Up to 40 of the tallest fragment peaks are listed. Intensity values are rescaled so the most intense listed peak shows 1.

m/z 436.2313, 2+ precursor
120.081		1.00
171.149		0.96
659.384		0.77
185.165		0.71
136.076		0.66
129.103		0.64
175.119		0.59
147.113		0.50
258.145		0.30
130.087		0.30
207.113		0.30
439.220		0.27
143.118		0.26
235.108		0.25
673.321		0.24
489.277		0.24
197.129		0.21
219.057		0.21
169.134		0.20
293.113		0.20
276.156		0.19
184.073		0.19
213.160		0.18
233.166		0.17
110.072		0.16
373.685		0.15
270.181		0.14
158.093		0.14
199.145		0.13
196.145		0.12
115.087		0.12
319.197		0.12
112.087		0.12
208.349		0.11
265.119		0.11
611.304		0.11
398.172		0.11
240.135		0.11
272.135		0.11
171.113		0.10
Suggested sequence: VVSFYEK
Certainty: 0.98
Modified residues: none | Formula: C42H62N8O12 | Calculated monoisotopic mass: 870.4487 Da | Intensity explained: 46% | Backbone bonds with an ion: 4 of 6 | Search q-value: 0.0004 | Protein: ATP synthase subunit F (NCU05220, Q7S8I6) | Position in protein: 35-41
Ion assignments: immonium F 120.08 | y1-H2O+ 129.10 | y1-NH3+ 130.09 | immonium Y 136.08 | y1+ 147.11 | a2+ 171.15 | b2+ 199.15 | y2-H2O+ 258.15 | y2+ 276.16 | int SFY 398.17 | y3+ 439.22 | y5+ 673.32

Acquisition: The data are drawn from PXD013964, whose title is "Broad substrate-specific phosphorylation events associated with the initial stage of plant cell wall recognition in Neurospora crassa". Taxon: Neurospora crassa. Experimental condition: strain: FGSC 2489; genotype: wild type; medium: Vogel's salts, pre-grown on 2% sucrose; treatment: glucomannodextrins; dose: 2 mM; time: 2 minute; extract: IMAC phosphopeptide enrichment. For digestion, trypsin was used. Mass spectrometer used: Q Exactive.